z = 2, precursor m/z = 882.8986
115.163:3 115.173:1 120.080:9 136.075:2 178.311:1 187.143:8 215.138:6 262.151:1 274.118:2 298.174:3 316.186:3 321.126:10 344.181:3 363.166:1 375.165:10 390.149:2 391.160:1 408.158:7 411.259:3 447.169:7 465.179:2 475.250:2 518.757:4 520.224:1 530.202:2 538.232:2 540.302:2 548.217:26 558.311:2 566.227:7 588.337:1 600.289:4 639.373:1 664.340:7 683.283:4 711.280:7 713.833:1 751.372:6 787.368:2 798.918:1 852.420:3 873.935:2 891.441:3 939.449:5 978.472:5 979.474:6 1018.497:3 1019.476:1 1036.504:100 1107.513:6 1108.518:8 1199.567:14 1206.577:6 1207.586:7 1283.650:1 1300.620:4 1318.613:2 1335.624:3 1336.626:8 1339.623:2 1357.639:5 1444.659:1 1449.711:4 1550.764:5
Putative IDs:
#1 [+42.0106]-MFSGTYPSTSPASFSR [high, 99%]
PTMs: acetylation on the N-terminus; Mass error: +0.1 ppm; Matched intensity: 66%; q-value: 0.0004; Protein: RHTO0S01e04874g1_1 (RHTO0S_01e04874g, A0A061AEW4); Organism: Rhodotorula toruloides; Neutral mass: 1763.783 Da; Residues whose order the peaks leave open: M1-F2, P11-F14, S15-R16
Fragment annotation:
- immonium F, 120.080
- immonium Y, 136.075
- y2, 262.151
- b2, 321.126
- b3-H2O, 390.149
- b3, 408.158
- b4-H2O, 447.169
- b4, 465.179
- y10²⁺, 518.757
- a5, 538.232
- b5-H2O, 548.217
- b5, 566.227
- y11²⁺, 600.289
- y6, 664.340
- b6-H2O, 711.280
- y14-H2O²⁺, 713.833
- y7, 751.372
- y15-H2O²⁺, 787.368
- y8, 852.420
- y9, 939.449
- y10-H2O, 1018.497
- y10-NH3, 1019.476
- y10, 1036.504
- y11, 1199.567
- y12, 1300.620
- y13-H2O, 1339.623
- y13, 1357.639
- y14, 1444.659

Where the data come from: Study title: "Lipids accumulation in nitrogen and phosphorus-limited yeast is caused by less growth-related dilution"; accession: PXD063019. Species listed for the study: Yarrowia lipolytica and Rhodotorula toruloides. Protein cleavage by trypsin. MS/MS fragmentation: HCD.